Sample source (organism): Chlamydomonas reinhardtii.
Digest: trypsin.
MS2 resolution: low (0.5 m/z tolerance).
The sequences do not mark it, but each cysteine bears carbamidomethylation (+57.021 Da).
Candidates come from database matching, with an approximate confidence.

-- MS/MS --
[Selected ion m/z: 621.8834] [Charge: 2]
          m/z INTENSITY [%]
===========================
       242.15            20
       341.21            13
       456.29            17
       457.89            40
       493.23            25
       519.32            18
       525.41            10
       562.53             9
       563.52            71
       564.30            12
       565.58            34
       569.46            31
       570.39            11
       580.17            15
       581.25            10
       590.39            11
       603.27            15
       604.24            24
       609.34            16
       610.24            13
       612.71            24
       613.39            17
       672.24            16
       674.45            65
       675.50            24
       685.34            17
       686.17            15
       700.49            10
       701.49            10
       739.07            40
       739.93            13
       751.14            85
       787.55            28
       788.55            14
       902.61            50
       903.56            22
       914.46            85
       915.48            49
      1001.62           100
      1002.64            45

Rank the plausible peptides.
LKVDIGMVVIR (0.99)

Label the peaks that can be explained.
b2 (242.15), b3 (341.21), b4 (456.29), y10^2+ (565.58), b5 (569.46), b5 M+1 (570.39), b6-NH3 (609.34), y6 (674.45), y6 M+1 (675.50), y7 (787.55), y7 M+1 (788.55), y8 (902.61), y8 M+1 (903.56), y9 (1001.62), y9 M+1 (1002.64)